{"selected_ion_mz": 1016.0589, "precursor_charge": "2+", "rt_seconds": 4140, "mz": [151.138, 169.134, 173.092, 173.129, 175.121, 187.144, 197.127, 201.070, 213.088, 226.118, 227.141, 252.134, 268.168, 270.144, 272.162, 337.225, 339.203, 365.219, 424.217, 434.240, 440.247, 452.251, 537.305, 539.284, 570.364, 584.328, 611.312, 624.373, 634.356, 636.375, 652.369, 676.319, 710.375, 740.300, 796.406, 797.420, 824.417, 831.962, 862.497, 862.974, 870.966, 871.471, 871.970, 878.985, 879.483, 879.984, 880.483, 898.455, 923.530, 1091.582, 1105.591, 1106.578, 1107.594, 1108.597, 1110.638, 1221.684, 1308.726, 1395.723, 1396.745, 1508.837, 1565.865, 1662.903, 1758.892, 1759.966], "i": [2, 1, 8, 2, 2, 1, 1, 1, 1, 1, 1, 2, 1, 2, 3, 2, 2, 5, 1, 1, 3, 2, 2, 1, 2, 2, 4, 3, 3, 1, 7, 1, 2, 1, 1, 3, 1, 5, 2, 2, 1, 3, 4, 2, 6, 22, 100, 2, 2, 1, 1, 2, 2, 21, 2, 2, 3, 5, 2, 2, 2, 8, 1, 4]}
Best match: TAVPPGLSSLPLTSVGNTGMK[Label:2H(4)] [0.99]
Theoretical neutral mass: 2030.1020 Da
Precursor neutral mass: 2030.103 Da
Stretches of unproven order: T1-A2, P11-L12, G16-N17, G19-M20
Annotation: y1 151.14; int. VP-CO 169.13; b2 173.09; int. VP 197.13; int. PPG 252.13; int. AVP 268.17; b3 272.16; y3 339.20; int. AVPP 365.22; y4 440.25; int. PPGLS 452.25; int. PPGLSS 539.28; y6 611.31; b7 636.38; y7 710.38; y8 797.42; y17++ 831.96; y18-H2O++ 871.47; y18-NH3++ 871.97; y18++ 880.48; y9 898.46; b10 923.53; y11-NH3 1091.58; y11 1108.60; y12 1221.68; y13 1308.73; y14 1395.72; y15 1508.84; y16 1565.87; y17 1662.90; y18 1759.97

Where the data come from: Organism of origin: Homo sapiens. Sample conditions: strain: HAP1; material: cells; dose: 5 µM; time: 4 hours; extract: diGly (ubiquitin remnant) peptide enrichment. The protease here was trypsin. Instrument used: Q Exactive Plus. Fragmentation used: HCD.